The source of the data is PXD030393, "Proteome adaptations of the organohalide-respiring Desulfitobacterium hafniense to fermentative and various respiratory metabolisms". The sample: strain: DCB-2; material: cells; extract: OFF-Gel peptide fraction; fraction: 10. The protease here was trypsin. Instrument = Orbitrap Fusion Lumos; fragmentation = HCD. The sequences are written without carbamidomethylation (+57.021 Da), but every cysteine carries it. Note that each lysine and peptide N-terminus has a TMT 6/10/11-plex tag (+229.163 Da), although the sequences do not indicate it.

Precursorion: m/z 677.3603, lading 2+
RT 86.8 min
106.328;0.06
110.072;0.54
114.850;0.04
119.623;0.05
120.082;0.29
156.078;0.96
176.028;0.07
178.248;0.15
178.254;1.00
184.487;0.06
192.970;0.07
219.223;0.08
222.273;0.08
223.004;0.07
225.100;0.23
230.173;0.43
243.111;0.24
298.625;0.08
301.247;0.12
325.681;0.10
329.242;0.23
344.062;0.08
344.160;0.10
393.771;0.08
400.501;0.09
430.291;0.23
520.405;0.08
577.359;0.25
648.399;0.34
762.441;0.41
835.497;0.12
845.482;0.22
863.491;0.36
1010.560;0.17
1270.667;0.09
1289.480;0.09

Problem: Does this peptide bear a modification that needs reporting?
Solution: No, nothing to report.

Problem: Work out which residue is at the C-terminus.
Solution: Histidine, written H.

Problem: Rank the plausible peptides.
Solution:
* VTFANTFTSH | 99%

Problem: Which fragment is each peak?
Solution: 156.078 = y1 | 243.111 = y2 | 344.160 = y3 | 329.242 = b1 | 430.291 = b2 | 577.359 = b3 | 648.399 = b4 | 762.441 = b5 | 863.491 = b6 | 1010.560 = b7 | 225.100 = y2-H2O | 845.482 = b6-H2O | 301.247 = a1 | 835.497 = a6 | 110.072 = H immonium | 120.082 = F immonium | 230.173 = intact tag

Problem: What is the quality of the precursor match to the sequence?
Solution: Calculated m/z 677.3537 implies an error of +9.8 ppm.

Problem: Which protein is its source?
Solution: Metalloenzyme domain protein (Dhaf_0228, B8G0M7), residues 116 to 125.

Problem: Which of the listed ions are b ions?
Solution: b1, b2, b3, b4, b5, b6 and b7.